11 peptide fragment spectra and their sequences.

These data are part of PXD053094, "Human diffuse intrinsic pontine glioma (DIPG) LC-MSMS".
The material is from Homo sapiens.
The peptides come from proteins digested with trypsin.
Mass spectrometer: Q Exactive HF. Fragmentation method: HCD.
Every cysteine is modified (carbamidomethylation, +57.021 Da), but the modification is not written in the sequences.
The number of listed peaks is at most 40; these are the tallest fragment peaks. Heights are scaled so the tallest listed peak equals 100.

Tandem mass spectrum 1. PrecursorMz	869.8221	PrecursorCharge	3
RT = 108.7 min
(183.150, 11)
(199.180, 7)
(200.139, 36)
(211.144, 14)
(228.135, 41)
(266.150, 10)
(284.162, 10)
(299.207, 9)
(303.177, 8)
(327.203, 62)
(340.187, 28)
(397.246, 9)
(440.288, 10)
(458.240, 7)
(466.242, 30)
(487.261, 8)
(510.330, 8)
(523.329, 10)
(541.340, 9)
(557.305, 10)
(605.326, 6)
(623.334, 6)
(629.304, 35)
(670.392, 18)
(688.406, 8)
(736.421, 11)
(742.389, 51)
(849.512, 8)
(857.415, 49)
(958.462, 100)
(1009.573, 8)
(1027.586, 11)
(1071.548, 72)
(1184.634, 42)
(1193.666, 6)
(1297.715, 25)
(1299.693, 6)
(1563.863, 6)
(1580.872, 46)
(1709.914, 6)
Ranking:
1. NLVLTFPLEPSVLLLTDLYYQR | 0.99
Assignments: 958.462 -> y7, 1071.548 -> y8, 327.203 -> b3, 742.389 -> y5, 857.415 -> y6, 1580.872 -> y13, 1184.634 -> y9, 228.135 -> b2, 200.139 -> a2, 629.304 -> y4, 466.242 -> y3, 340.187 -> int(PLE), 1297.715 -> y10, 670.392 -> b6-H2O, 211.144 -> int(PL), 1027.586 -> b9, 183.150 -> int(PL-CO), 266.150 -> int(PSV-H2O), 523.329 -> b5-H2O, 284.162 -> int(PSV), 440.288 -> b4, 397.246 -> int(PSVL), 541.340 -> b5, 299.207 -> a3, 688.406 -> b6, 510.330 -> int(PSVLL), 303.177 -> y2, 1009.573 -> b9-H2O, 1709.914 -> y14, 1193.666 -> b11-H2O

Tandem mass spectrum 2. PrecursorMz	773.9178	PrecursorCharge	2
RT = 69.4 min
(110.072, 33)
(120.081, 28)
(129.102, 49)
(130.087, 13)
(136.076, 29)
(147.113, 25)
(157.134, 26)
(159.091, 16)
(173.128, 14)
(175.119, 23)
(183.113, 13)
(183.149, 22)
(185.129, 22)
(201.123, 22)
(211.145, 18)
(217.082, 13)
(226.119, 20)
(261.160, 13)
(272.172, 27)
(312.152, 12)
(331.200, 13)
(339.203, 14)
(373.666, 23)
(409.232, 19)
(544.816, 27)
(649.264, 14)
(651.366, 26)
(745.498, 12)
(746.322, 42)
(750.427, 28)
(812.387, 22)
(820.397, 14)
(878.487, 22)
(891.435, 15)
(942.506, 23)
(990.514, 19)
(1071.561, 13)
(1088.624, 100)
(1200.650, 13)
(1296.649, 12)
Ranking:
1. LSEEPLQVLEHPR | 0.99
Assignments: 1088.624 -> y9, 110.072 -> immonium H, 750.427 -> y6, 272.172 -> y2, 544.816 -> y9^2, 175.119 -> y1, 878.487 -> y7, 183.149 -> int(PL-CO), 201.123 -> b2, 409.232 -> y3, 211.145 -> int(PL), 339.203 -> int(PLQ), 173.128 -> a2, 183.113 -> b2-H2O, 1200.650 -> y10-NH3, 217.082 -> int(SE), 312.152 -> b3-H2O

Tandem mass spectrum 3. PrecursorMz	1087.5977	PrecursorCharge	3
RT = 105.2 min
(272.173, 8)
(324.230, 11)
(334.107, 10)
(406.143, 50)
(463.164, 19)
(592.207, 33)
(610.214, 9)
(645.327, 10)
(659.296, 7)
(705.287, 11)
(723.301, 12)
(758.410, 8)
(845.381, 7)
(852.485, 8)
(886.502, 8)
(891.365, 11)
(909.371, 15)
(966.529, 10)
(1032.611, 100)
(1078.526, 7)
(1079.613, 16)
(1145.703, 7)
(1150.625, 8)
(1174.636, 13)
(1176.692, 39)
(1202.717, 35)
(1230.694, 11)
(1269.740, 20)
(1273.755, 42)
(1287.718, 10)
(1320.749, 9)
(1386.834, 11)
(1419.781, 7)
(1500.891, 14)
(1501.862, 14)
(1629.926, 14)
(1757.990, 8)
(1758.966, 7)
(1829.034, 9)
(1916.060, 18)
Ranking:
1. EFM(ox)GELWPLLLSAQENIAGIPSAFLELKK | 0.90
Assignments: 1032.611 -> y9, 406.143 -> b3-H2O, 1273.755 -> y12, 1176.692 -> y22^2, 1202.717 -> y11, 592.207 -> b5-H2O, 1269.740 -> y23^2, 463.164 -> b4-H2O, 1916.060 -> y18, 909.371 -> b7, 1629.926 -> y15, 1500.891 -> y14, 723.301 -> b6, 705.287 -> b6-H2O, 324.230 -> int(PLL), 1386.834 -> y13, 891.365 -> b7-H2O, 334.107 -> int(M(ox)GE), 645.327 -> int(PSAFLE), 610.214 -> b5, 1829.034 -> y17, 1757.990 -> y16, 845.381 -> b7-CH4SO, 1145.703 -> y10

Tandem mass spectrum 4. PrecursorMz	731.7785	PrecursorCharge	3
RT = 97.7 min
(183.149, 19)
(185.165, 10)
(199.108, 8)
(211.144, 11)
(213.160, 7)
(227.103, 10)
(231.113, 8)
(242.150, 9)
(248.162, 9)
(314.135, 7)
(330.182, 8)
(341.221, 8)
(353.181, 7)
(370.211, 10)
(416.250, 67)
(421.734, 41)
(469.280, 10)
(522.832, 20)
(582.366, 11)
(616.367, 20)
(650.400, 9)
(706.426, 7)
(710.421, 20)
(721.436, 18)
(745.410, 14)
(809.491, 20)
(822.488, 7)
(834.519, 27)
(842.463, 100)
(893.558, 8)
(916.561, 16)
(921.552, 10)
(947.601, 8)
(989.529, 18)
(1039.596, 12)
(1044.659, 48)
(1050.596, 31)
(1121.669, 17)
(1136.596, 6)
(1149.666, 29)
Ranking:
1. IDLRPVLGEGVPILASFLRK | 0.90
Assignments: 1044.659 -> y9, 1050.596 -> b10, 1149.666 -> b11, 834.519 -> y7, 522.832 -> y9^2, 721.436 -> y6, 1121.669 -> a11, 650.400 -> y5, 947.601 -> y8

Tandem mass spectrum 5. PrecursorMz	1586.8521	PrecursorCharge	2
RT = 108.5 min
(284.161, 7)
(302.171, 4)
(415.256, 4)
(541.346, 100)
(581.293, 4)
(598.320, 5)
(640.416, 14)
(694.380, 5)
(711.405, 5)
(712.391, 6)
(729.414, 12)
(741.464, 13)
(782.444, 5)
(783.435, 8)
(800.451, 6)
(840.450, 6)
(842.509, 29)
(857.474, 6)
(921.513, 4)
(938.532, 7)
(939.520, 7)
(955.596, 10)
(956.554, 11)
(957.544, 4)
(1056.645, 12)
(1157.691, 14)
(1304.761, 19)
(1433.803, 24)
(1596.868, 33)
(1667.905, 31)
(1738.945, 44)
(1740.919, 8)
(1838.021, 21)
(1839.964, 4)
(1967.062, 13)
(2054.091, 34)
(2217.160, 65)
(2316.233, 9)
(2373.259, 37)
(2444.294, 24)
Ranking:
1. STLLSNLAGVYSEVAAYEFTTLTTVPGVIR | 0.99
Assignments: 541.346 -> y5, 2217.160 -> y20, 1738.945 -> y16, 2373.259 -> y22, 2054.091 -> y19, 1596.868 -> y14, 1667.905 -> y15, 842.509 -> y8, 2444.294 -> y23, 1433.803 -> y13, 1838.021 -> y17, 1304.761 -> y12, 1157.691 -> y11, 640.416 -> y6, 1967.062 -> y18, 741.464 -> y7, 729.414 -> b7, 1056.645 -> y10, 956.554 -> b10, 955.596 -> y9, 2316.233 -> y21, 783.435 -> b8-NH3, 939.520 -> b10-NH3, 284.161 -> b3-H2O, 938.532 -> b10-H2O, 840.450 -> b9-NH3, 712.391 -> b7-NH3, 800.451 -> b8, 857.474 -> b9, 711.405 -> b7-H2O, 598.320 -> b6-H2O, 782.444 -> b8-H2O, 302.171 -> b3, 415.256 -> b4

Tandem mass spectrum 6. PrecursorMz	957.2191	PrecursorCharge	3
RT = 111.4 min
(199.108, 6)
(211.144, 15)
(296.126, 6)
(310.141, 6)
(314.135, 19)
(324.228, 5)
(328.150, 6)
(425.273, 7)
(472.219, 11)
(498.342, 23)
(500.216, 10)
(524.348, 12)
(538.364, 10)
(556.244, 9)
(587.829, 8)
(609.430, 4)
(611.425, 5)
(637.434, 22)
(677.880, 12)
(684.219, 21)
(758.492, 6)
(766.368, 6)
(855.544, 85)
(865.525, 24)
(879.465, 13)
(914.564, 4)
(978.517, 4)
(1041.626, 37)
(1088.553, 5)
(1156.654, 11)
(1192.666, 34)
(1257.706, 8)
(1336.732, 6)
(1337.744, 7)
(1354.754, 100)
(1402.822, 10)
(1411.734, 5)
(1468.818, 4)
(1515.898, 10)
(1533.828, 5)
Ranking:
1. VPTLLLPMPTEPLLPTDWPFLPLIR | 0.99
Assignments: 1354.754 -> y11, 855.544 -> y7, 1041.626 -> y8, 1192.666 -> b11, 865.525 -> b8, 498.342 -> y4, 637.434 -> b6, 314.135 -> int(PTD), 211.144 -> int(LP), 677.880 -> y11^2, 524.348 -> b5, 1156.654 -> y9, 1515.898 -> b14, 1402.822 -> b13, 500.216 -> int(PTDW), 538.364 -> int(PTLLL), 556.244 -> int(PMPTE), 1257.706 -> y10, 1337.744 -> y11-NH3, 1336.732 -> y11-H2O, 310.141 -> int(PTE-H2O), 199.108 -> int(PT), 328.150 -> int(PTE), 296.126 -> int(PTD-H2O), 758.492 -> y6, 611.425 -> y5, 324.228 -> int(LLP)

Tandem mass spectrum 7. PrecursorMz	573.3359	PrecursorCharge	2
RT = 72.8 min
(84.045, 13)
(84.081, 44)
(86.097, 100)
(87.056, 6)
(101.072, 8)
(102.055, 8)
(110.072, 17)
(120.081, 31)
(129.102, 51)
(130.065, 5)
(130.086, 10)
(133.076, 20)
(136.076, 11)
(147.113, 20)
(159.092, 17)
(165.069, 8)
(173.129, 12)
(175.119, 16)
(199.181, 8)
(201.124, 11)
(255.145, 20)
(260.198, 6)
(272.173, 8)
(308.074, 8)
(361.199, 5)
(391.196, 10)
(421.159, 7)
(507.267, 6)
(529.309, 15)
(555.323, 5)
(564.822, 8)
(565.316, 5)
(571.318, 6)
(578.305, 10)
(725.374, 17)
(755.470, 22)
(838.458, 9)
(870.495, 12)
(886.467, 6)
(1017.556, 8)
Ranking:
1. KFDPVGEILK | 0.99
Assignments: 86.097 -> immonium L/I, 129.102 -> y1-H2O, 84.081 -> immonium K-NH3, 120.081 -> immonium F, 755.470 -> y7, 147.113 -> y1, 84.045 -> immonium E-H2O, 870.495 -> y8, 391.196 -> b3, 130.086 -> y1-NH3, 564.822 -> prec-NH3^2, 1017.556 -> y9, 102.055 -> immonium E, 886.467 -> b8, 260.198 -> y2

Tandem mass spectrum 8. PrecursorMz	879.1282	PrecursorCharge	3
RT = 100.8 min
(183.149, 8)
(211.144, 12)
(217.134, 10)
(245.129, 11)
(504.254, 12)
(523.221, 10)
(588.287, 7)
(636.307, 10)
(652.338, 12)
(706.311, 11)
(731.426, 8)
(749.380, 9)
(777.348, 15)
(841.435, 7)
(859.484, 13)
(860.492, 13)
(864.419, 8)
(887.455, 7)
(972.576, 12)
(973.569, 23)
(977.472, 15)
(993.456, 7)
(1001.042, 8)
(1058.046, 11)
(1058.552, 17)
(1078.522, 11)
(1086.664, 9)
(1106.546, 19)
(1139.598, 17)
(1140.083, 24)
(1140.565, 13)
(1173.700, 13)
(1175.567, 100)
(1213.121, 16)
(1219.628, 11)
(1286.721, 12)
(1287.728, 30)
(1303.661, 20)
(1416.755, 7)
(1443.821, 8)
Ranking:
1. LPFYDLLDELIKPTSLASDNSQR | 0.99
Assignments: 1175.567 -> y11, 1303.661 -> y12, 1106.546 -> b9, 1139.598 -> y20^2, 1058.552 -> y19^2 isotope, 1213.121 -> y21^2, 777.348 -> y7, 977.472 -> y9, 504.254 -> y4, 211.144 -> b2, 652.338 -> y12^2, 1058.046 -> y19^2, 1078.522 -> y10, 1219.628 -> b10, 245.129 -> int(PF), 706.311 -> y6, 217.134 -> int(PF-CO), 636.307 -> b5, 523.221 -> int(PFYD), 749.380 -> b6, 183.149 -> a2, 841.435 -> y22^3, 588.287 -> y11^2, 887.455 -> y16^2, 1416.755 -> y13

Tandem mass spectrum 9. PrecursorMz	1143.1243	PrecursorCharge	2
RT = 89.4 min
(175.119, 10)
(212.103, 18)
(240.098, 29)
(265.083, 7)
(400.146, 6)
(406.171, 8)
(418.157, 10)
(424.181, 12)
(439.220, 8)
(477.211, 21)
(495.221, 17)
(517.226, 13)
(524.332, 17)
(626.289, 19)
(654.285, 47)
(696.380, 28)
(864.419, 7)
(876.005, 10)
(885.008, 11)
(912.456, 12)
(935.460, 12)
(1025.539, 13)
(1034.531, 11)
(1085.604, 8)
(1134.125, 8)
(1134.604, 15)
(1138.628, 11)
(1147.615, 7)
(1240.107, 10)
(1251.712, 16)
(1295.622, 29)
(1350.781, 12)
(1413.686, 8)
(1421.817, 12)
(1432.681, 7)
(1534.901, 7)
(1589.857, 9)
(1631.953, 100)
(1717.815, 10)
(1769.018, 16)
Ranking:
1. DSSQVHPLAVLLLTDGDVHIR | 0.99
Assignments: 1631.953 -> y15, 654.285 -> b6, 696.380 -> y6, 626.289 -> a6, 524.332 -> y4, 1251.712 -> y11, 1769.018 -> y16, 1134.604 -> prec-NH3^2, 517.226 -> b5, 1025.539 -> y9, 1350.781 -> y12, 935.460 -> b9, 1421.817 -> y13, 912.456 -> y8, 885.008 -> y16^2, 1034.531 -> b10, 1138.628 -> y10, 876.005 -> y16-H2O^2, 418.157 -> b4, 175.119 -> y1, 1589.857 -> b15, 1085.604 -> y20^2, 1134.125 -> prec-H2O^2, 864.419 -> b8, 1147.615 -> b11, 1534.901 -> y14, 400.146 -> b4-H2O

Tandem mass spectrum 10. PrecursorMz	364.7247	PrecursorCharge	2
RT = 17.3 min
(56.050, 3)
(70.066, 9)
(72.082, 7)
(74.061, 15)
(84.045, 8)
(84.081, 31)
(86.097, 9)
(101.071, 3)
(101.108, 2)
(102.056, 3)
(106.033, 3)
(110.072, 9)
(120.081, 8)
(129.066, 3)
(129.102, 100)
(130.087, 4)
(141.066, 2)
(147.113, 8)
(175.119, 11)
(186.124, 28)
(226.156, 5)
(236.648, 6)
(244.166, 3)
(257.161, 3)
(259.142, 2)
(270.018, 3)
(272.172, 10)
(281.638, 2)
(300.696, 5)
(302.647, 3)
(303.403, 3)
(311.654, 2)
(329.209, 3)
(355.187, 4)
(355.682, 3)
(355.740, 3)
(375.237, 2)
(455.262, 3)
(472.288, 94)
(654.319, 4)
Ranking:
1. AGKPVTR | 0.98
Assignments: 472.288 -> y4, 84.081 -> immonium K-NH3, 74.061 -> immonium T, 175.119 -> y1, 70.066 -> immonium P, 72.082 -> immonium V, 236.648 -> y4^2, 300.696 -> y5^2, 329.209 -> y6^2, 129.066 -> b2, 455.262 -> y4-NH3, 257.161 -> b3, 101.071 -> a2, 101.108 -> immonium K, 259.142 -> y2-NH3, 375.237 -> y3

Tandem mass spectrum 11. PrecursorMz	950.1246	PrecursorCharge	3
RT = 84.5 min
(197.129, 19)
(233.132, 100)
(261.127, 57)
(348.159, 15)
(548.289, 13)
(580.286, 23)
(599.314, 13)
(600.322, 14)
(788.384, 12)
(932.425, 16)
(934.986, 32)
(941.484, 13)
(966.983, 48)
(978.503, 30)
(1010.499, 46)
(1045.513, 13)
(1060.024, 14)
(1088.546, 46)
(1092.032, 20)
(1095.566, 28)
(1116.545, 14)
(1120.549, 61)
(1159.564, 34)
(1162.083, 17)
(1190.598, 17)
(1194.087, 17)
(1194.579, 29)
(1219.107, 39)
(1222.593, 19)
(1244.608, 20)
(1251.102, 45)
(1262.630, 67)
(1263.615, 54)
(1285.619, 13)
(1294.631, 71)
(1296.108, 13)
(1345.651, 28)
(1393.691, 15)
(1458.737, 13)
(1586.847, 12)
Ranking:
1. M(ox)LSGGFGYSPFLSITDGNM(ox)PGTRPASR | 0.90
Assignments: 233.132 -> a2, 1120.549 -> y21^2, 261.127 -> b2, 966.983 -> y18^2, 1010.499 -> y19^2, 1088.546 -> y21-CH4SO^2, 1251.102 -> y24^2, 1219.107 -> y24-CH4SO^2, 1159.564 -> y11, 934.986 -> y18-CH4SO^2, 978.503 -> y19-CH4SO^2, 1194.579 -> y22^2 isotope, 1095.566 -> y11-CH4SO, 580.286 -> y11^2, 1092.032 -> y20^2, 197.129 -> b2-CH4SO, 1222.593 -> y23^2, 1162.083 -> y22-CH4SO^2, 1194.087 -> y22^2, 348.159 -> b3, 548.289 -> y11-CH4SO^2, 1285.619 -> y25-H2O^2, 788.384 -> y15^2